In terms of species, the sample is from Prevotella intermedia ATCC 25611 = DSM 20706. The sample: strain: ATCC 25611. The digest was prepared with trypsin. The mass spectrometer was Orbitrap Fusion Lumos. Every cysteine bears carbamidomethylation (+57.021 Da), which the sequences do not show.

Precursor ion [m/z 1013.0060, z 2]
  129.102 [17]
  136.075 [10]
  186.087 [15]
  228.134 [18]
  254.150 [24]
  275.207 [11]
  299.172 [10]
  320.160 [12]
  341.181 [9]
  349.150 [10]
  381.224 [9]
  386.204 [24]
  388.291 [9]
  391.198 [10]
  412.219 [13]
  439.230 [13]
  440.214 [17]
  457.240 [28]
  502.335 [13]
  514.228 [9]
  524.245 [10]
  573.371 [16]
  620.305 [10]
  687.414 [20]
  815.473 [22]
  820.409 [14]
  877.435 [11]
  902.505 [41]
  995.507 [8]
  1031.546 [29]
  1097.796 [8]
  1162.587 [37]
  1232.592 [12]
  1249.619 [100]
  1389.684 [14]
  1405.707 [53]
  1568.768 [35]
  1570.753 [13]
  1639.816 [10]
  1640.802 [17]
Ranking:
* ASLNAYK(fo)SMESGANANLKK (prob. 0.90)
Calculated monoisotopic mass: 2023.9997 Da | Mass error: -1.1 ppm | Share of listed intensity explained: 85% | Bond coverage: 14 of 18 | Protein: MotA/TolQ/ExbB proton channel family protein (CLI71_07610, A0A0H5B5E1) | Position in protein: 137-155
Fragment assignments: y1-H2O (129.102), immonium Y (136.075), int. NA (186.087), int. LN (228.134), b3-H2O (254.150), y2 (275.207), int. LNA (299.172), int. YK(fo) (320.160), int. NAY (349.150), b4 (386.204), y3 (388.291), int. AYK(fo) (391.198), b5-H2O (439.230), b5-NH3 (440.214), b5 (457.240), y4 (502.335), y5 (573.371), b6 (620.305), y6 (687.414), y8 (815.473), y15^2 (820.409), y16^2 (877.435), y9 (902.505), y10 (1031.546), y11 (1162.587), y12-NH3 (1232.592), y12 (1249.619), y13 (1405.707), y14 (1568.768), y15 (1639.816)